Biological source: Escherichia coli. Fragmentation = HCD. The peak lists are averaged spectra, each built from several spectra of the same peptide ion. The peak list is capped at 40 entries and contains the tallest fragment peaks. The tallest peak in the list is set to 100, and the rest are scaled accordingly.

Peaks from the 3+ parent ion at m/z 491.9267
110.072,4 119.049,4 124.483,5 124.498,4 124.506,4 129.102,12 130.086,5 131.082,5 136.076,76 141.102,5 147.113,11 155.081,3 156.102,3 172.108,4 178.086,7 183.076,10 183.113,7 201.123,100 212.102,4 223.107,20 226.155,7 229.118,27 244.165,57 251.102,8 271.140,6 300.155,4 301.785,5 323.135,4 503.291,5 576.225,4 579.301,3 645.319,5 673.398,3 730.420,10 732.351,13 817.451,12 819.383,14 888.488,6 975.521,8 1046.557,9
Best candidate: DLAQASASGGLNNKK, very strong, 99%
Elemental formula: C60H104N20O23
Theoretical neutral mass: 1472.7583 Da
Matched intensity: 44%
Backbone bonds with an ion: 10 of 14
Order not fixed by the main ion series: D1-L2, G10-L11, N12-K14
Annotated peaks: 147.113: y1, 503.291: y4, 673.398: y6, 730.420: y7, 817.451: y8, 888.488: y9, 975.521: y10, 1046.557: y11, 229.118: b2, 300.155: b3, 129.102: y1-H2O, 130.086: y1-NH3, 579.301: y12-NH3^2, 201.123: a2, 271.140: internal AQA